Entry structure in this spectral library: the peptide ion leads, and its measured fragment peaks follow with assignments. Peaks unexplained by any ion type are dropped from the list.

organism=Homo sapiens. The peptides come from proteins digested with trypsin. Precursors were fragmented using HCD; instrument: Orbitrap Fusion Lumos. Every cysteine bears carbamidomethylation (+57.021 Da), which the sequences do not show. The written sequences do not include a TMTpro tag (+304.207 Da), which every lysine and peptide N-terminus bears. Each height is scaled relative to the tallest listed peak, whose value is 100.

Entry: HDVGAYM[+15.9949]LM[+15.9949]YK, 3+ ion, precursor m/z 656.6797
136.08 28 Imm-Y
357.20 69 b4 2+
392.72 100 b5 2+
451.32 72 y1
474.25 61 b6 2+
547.77 60 b7 2+
557.30 25 b2
614.38 74 y2
697.42 33 y3-CH4SO
713.39 19 b4
761.42 26 y3
784.43 43 b5
810.50 20 y4-CH4SO
947.49 21 b6
Estimated confidence: high

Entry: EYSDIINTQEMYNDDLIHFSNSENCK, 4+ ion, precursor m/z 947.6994
110.07 7 Imm-H
136.08 7 Imm-Y
216.10 6 internal-NT
230.11 6 internal-TQ
258.11 6 internal-QE
285.13 5 internal-HF
305.21 5 whole tag
359.16 6 internal-TQE
434.26 12 b1
451.32 19 y1
473.20 5 internal-NTQE
597.32 7 b2
611.35 11 y2
684.35 5 b3
713.84 15 y9 2+
725.39 12 y3
799.38 100 b4
912.46 86 b5
941.47 8 y5
998.97 5 y14 2+
999.47 9 y14 2+ 13C
1025.55 43 b6
1055.51 6 y6
1080.50 8 y15 2+
1081.00 12 y15 2+ 13C
1139.59 14 b7
1142.54 19 y7
1146.02 7 y16 2+
1289.61 15 y8
1426.67 15 y9
Estimated confidence: high

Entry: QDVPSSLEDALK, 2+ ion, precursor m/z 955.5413
305.21 10 whole tag
405.28 5 a1
433.27 17 b1
451.32 45 y1
548.30 100 b2
564.40 17 y2
619.37 16 a3
629.28 6 internal-PSSLED
635.44 36 y3
647.37 80 b3
750.47 16 y4
831.45 6 b5
879.51 12 y5
918.49 7 b6
946.54 11 p-H2O 2+
992.60 7 y6
1031.57 6 b7
1079.63 10 y7
1160.61 8 b8
1166.66 5 y8
1245.70 7 y9-H2O
1263.71 79 y9
1275.64 26 b9
1346.68 12 b10
1362.78 19 y10
1459.76 14 b11
1477.80 8 y11
Estimated confidence: high

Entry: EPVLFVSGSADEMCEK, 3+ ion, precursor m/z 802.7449
120.08 44 Imm-F
245.08 5 internal-DE
305.21 5 whole tag
370.70 5 y3 2+
434.26 35 b1
451.32 41 y1
531.31 5 b2
562.35 6 y2-H2O
580.36 33 y2
602.38 7 a3
630.38 53 b3
715.47 5 a4
740.39 49 y3
743.46 100 b4
862.54 7 a5
871.43 26 y4
890.53 65 b5
982.47 5 y5-H2O
989.60 28 b6
1000.48 11 y5
1076.63 7 b7
1115.50 18 y6
1186.54 5 y7
1273.57 3 y8
1330.59 5 y9
1417.63 8 y10
Estimated confidence: high

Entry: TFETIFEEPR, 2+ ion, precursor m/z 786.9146
120.08 20 Imm-F
175.12 30 y1
255.15 22 y2-NH3
272.17 100 y2
305.21 27 whole tag
401.21 13 y3
406.26 12 b1
682.37 13 b3
777.91 9 p-H2O 2+
783.42 22 b4
891.46 14 y7
896.51 15 b5
1167.57 16 y9
1172.61 14 b7
1301.66 14 b8
Estimated confidence: high